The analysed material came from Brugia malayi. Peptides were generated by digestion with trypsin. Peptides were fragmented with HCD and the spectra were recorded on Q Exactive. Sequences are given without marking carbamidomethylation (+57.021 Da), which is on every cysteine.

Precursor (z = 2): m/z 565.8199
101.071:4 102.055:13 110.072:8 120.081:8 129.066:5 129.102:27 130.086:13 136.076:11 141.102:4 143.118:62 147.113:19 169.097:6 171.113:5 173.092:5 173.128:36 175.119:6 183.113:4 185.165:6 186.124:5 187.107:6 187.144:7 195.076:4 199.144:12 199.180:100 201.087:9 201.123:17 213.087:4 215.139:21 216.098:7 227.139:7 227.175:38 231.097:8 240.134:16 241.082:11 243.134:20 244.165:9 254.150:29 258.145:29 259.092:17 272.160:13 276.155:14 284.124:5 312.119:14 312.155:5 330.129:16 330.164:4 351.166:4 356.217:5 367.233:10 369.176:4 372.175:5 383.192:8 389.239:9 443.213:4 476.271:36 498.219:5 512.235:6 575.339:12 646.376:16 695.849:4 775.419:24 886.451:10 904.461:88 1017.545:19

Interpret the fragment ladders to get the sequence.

Since the precursor at m/z 565.8199 has charge 2+, its neutral mass is 1129.625 Da.

y series, read from the C-terminus, beginning at water plus a proton (19.018):
y1 147.113: +128.095 = K
y2 276.155: +129.042 = E
y3 389.239: +113.084 = L/I
y4 476.271: +87.032 = S
y5 575.339: +99.068 = V
y6 646.376: +71.037 = A
y7 775.419: +129.043 = E
y8 904.461: +129.042 = E
y9 1017.545: +113.084 = L/I
Delta mass, final y ion to intact peptide (MH+): 113.09 = L/I

The b ladder begins at 1.007 (a proton) and is read from the N-terminus:
b2 227.175: +226.168 = a mass that would fit L/I + L/I
b3 356.217: +129.042 = E

Match: ILEEAVSLEK, calculated mass 1129.623 Da. The masses do not tell L from I, so that choice is not read from the ladders.

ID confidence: 99%
Fragment assignments:
  102.055 imm(E)
  129.102 y1-18
  130.086 y1-17
  143.118 AV-28 internal
  147.113 y1
  169.097 VS-18 internal
  171.113 AV internal
  173.092 EA-28 internal
  173.128 SL-28 internal
  183.113 SL-18 internal
  187.107 VS internal
  199.180 a2
  201.087 EA internal
  201.123 SL internal
  215.139 LE-28 internal
  227.175 b2
  231.097 EE-28 internal
  241.082 EE-18 internal
  243.134 LE internal
  258.145 y2-18
  259.092 EE internal
  276.155 y2
  312.119 EEA-18 internal
  312.155 SLE-18 internal
  330.129 EEA internal
  330.164 SLE internal
  356.217 b3
  372.175 LEE internal
  389.239 y3
  443.213 LEEA internal
  476.271 y4
  575.339 y5
  646.376 y6
  775.419 y7
  886.451 y8-18
  904.461 y8
  1017.545 y9